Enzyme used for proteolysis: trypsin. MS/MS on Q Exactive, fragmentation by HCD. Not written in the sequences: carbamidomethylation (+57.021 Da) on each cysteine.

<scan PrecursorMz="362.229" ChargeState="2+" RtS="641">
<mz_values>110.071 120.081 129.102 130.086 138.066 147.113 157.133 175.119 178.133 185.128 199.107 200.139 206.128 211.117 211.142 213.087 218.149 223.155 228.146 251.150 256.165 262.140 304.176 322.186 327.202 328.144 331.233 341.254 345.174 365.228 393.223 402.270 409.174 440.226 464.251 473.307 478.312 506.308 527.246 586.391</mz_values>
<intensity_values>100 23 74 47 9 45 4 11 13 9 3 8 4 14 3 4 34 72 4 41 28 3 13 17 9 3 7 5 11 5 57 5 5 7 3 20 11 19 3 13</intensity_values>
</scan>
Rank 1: HIAAIAK
Match confidence: 99%
Modified residues: none | Explained intensity: 83% | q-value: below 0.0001 | Observed mass: 722.443 Da | Stretches of unproven order: none
Assigned peaks:
110.071 → immonium H
129.102 → y1-H2O
223.155 → a2
393.223 → b4
130.086 → y1-NH3
147.113 → y1
251.150 → b2
218.149 → y2
256.165 → int. IAA
473.307 → y5
506.308 → b5
322.186 → b3
586.391 → y6
304.176 → b3-H2O
478.312 → a5
327.202 → int. AAIA
185.128 → int. IA
200.139 → y2-H2O
331.233 → y3
365.228 → a4
402.270 → y4
157.133 → int. IA-CO